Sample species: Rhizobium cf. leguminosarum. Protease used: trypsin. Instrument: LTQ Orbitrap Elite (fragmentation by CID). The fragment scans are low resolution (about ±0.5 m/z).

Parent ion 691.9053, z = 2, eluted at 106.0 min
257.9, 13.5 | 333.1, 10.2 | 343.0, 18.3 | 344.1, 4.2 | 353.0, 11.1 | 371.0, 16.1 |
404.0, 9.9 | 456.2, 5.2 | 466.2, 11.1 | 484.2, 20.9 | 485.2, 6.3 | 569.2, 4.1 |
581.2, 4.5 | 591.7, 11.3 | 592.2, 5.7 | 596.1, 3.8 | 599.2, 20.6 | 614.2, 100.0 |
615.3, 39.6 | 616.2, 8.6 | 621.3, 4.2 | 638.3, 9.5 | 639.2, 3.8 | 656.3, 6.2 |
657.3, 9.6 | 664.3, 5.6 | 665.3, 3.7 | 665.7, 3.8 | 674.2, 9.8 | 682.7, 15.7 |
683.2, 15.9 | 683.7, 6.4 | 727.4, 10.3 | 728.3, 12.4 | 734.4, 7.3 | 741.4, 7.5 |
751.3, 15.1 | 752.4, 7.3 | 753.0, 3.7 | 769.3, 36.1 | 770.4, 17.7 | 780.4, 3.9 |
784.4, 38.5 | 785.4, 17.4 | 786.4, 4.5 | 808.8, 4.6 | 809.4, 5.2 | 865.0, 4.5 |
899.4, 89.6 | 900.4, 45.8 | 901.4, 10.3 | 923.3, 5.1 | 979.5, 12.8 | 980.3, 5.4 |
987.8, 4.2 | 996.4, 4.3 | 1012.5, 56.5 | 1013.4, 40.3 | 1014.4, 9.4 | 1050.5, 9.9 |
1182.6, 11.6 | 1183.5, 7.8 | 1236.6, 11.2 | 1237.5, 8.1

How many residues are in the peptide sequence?
Residue count: 13.

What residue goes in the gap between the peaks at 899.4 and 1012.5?
The residue mass of leucine or isoleucine (L/I) is 113.1, which matches the gap of 113.1.

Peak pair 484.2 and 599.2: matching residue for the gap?
Observed 115.0, residue mass 115.0, matched to aspartate (D).

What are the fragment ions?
[(333.1, "y2"), (343.0, "a4"), (353.0, "b4-H2O"), (371.0, "b4"), (404.0, "y3"), (456.2, "a5"), (466.2, "b5-H2O"), (484.2, "b5"), (485.2, "b5 13C"), (581.2, "b6-H2O"), (591.7, "y11^2+"), (599.2, "b6"), (614.2, "y5"), (615.3, "y5 13C"), (638.3, "b7-H2O"), (639.2, "b7-H2O 13C"), (656.3, "b7"), (682.7, "parent-H2O^2+"), (727.4, "y6"), (741.4, "a8"), (751.3, "b8-H2O"), (752.4, "b8-H2O 13C"), (769.3, "b8"), (770.4, "b8 13C"), (784.4, "y7"), (785.4, "y7 13C"), (899.4, "y8"), (900.4, "y8 13C"), (979.5, "b10"), (980.3, "b10 13C"), (1012.5, "y9"), (1013.4, "y9 13C"), (1050.5, "b11"), (1182.6, "y11"), (1183.5, "y11 13C"), (1236.6, "b12"), (1237.5, "b12 13C")]

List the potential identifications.
SLGLLDGIPIAWK [99%]

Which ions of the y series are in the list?
y2, y3, y5, y6, y7, y8, y9 and y11.

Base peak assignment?
The ion y5 accounts for m/z 614.2: the last 5 residues (PIAWK), charge 1+.

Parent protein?
Indoleacetamide hydrolase (HFO42_08300, A0AAJ1A6F3, Rhizobium leguminosarum), residues 68 to 80 (shared; other genes: 20).